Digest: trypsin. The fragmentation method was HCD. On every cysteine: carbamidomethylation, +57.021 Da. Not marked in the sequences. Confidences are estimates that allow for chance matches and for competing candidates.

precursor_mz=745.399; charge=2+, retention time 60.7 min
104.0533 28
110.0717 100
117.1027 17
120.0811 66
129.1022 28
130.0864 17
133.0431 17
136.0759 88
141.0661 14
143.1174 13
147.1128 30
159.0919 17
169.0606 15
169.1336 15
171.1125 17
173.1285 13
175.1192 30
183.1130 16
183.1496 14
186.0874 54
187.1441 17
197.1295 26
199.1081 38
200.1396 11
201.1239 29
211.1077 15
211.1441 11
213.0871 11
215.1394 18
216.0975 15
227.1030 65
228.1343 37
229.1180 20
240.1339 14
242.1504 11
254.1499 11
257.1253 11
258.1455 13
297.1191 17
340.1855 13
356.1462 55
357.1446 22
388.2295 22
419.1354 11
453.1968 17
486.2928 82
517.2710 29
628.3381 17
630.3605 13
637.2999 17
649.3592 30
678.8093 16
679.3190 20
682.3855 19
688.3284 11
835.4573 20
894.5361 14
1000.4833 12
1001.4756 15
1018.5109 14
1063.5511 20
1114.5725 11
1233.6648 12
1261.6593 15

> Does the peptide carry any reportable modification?
No modifications to list.

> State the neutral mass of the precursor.
1488.783 Da. Working: subtract the proton mass 1.00728 from the m/z, then multiply by 2.

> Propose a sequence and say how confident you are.
  ANAGLDLSVYPLEK (0.99)

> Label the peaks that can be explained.
imm Y (136.0759), y4 (486.2928), b2 (186.0874), y5 (649.3592), y1 (147.1128), y1-H2O (129.1022), y7 (835.4573), b4-NH3 (297.1191), y1-NH3 (130.0864), b2-NH3 (169.0606), y2-H2O (258.1455), int. PLE (340.1855), y11 (1233.6648), int. AGL (242.1504), b3 (257.1253)

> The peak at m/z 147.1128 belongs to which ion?
The ion at m/z 147.1128 is y1, corresponding to the last residue (K), charge 1+.

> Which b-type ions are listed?
b2 and b3.

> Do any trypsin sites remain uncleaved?
None present.

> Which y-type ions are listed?
y1, y4, y5, y7 and y11.